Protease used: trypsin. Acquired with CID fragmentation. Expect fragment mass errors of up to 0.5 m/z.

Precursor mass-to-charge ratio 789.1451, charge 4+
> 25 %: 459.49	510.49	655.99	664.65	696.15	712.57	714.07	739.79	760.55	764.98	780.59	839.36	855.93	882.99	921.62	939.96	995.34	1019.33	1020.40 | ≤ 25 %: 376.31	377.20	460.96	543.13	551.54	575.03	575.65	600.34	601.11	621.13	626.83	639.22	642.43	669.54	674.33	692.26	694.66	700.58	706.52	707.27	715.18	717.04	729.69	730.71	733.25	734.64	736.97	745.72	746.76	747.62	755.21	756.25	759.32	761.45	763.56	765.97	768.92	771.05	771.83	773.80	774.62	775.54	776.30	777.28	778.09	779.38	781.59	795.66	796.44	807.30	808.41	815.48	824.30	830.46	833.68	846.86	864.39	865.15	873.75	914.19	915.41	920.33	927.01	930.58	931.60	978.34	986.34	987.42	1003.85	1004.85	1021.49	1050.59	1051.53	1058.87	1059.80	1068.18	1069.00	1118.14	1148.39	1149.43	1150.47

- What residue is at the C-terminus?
  Lysine (K).

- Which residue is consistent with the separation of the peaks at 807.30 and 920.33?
  The gap equals 113.03 and corresponds to leucine or isoleucine (L/I), which has a residue mass of 113.08.

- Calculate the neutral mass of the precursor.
  Computed: 3152.551 Da. Method: (m/z − 1.00728) × 4.

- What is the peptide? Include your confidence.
    (+229.16)-EFGEDLVEQNSSYVQDS(+79.97)PSK(+229.16)K(+229.16) (prob. 95%)

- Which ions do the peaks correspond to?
  * 376.31 = y1+
* 377.20 = y1+ M+1
* 459.49 = y4++
* 600.34 = y6++
* 669.54 = y13+++
* 674.33 = b4-H2O+
* 692.26 = b4+
* 696.15 = b10++
* 712.57 = y14+++
* 714.07 = y8++
* 739.79 = b11++
* 745.72 = y15+++
* 764.98 = prec-H3PO4++++
* 795.66 = y9++
* 807.30 = b5+
* 839.36 = y10++
* 914.19 = b14++
* 920.33 = b6+
* 939.96 = y12++
* 1003.85 = y13++
* 1019.33 = b7+ or y14-H3PO4++
* 1068.18 = y14++
* 1148.39 = b8+

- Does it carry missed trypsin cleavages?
  missed=1; after K20.